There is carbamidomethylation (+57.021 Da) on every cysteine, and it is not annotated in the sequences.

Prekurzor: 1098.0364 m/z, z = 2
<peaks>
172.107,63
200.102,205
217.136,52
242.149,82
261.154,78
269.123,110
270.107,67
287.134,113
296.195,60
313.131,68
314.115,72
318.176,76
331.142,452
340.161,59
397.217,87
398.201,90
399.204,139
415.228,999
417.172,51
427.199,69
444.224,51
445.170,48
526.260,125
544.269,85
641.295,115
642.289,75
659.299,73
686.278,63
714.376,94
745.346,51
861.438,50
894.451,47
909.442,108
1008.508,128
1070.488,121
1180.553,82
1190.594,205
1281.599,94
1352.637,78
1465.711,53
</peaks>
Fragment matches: y(2) = 261.154, y(3) = 318.176, y(4) = 415.228, y(5) = 544.269, y(7) = 714.376, y(8) = 861.438, y(9) = 1008.508, y(11) = 1180.553, y(12) = 1281.599, y(13) = 1352.637, y(14) = 1465.711, b(2) = 200.102, b(3) = 331.142, b(4) = 444.224, y(4)-H2O = 397.217, y(4)-NH3 = 398.201, y(5)-H2O = 526.260, b(3)-H2O = 313.131, b(3)-NH3 = 314.115, b(4)-NH3 = 427.199, b(6)-NH3 = 642.289, a(2) = 172.107, IQ internal = 242.149, PGN internal = 269.123, QSA internal = 287.134
Putative IDs: {"QAMIQSALATGDFFGLEPGNK": "99%"}
Modifications: none; Chemical formula: C97H151N25O31S; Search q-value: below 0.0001; From protein: Acyl-CoA synthetase (AMP-forming)/AMP-acid ligase II-like protein (Fjoh_4782, A5FAI7); Position in protein: 76-96; Species: Flavobacterium johnsoniae; Precursor neutral mass: 2194.058 Da; Residues whose order the peaks leave open: Q1-A2, Q5-A7, G11-D12, G15-L16, N20-K21

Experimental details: Material from Flavobacterium johnsoniae UW101 was analysed. Sample details: strain: UW101; material: soluble fraction; extract: SDS-PAGE gel bands, trypsin digest. enzyme=trypsin. Spectra were acquired on Orbitrap Fusion Lumos.